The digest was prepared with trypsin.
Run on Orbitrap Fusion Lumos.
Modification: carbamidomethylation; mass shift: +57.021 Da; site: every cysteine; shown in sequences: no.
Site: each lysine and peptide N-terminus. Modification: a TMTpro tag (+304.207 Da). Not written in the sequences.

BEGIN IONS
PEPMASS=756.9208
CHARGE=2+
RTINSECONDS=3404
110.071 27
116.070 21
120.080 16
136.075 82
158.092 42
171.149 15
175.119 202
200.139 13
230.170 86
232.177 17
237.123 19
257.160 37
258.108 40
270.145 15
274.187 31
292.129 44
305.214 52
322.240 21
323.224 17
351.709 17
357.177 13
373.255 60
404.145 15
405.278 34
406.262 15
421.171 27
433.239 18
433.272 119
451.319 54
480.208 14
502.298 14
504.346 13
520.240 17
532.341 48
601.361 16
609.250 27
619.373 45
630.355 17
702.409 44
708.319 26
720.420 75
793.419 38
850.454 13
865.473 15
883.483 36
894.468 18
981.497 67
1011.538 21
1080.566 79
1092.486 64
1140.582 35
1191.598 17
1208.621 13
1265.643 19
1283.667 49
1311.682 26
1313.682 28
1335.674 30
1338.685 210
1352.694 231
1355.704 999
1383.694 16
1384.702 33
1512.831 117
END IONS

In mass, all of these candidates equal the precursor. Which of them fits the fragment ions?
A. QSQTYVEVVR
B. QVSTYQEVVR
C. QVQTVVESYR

B

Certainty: 99%
Fragment ions:
immonium Y 136.08
y1-NH3 158.09
y1 175.12
y2-NH3 257.16
y2 274.19
intact tag 305.21
int(QEV) 357.18
y3 373.26
a1 405.28
int(YQE) 421.17
b1 433.27
int(STYQ) 480.21
y4 502.30
a2 504.35
int(YQEV) 520.24
b2 532.34
b3-H2O 601.36
b3 619.37
y5 630.36
b4-H2O 702.41
b4 720.42
y6 793.42
b5-H2O 865.47
b5 883.48
y7 894.47
y8 981.50
b6 1011.54
y9 1080.57
b7 1140.58
parent 1512.83